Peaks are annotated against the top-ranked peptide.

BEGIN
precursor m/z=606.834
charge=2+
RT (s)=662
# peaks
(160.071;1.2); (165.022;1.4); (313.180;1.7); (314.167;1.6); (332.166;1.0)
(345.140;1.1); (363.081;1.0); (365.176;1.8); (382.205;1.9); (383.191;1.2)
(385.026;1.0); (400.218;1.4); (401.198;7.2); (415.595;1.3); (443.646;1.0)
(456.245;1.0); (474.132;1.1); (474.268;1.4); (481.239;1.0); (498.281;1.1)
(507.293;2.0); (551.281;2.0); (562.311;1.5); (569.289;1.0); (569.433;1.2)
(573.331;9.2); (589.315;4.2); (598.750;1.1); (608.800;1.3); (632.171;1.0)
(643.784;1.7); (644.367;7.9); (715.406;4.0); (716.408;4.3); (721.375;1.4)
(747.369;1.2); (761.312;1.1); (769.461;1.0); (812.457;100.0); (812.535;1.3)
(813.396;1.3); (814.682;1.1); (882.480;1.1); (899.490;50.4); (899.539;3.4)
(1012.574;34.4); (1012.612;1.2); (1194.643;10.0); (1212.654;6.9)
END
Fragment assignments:
mz,ion
314.167,b3
383.191,b4-H2O
401.198,b4
474.268,y4
498.281,y10-NH3++
551.281,b6-H2O
562.311,y11-H2O++
569.289,b6
573.331,y5
644.367,y6
715.406,y7
721.375,b8-H2O
812.457,y8
899.490,y9
1012.574,y10
1212.654,parent
Best hit: AQ(deam)LSPAAVEIGR
Conf.: probable
Mods: deamidation on Q2
Molecular formula: C52H89N15O18
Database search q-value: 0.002
Observed mass: 1211.653 Da

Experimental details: Digested with trypsin. Acquisition: CID on timsTOF Pro.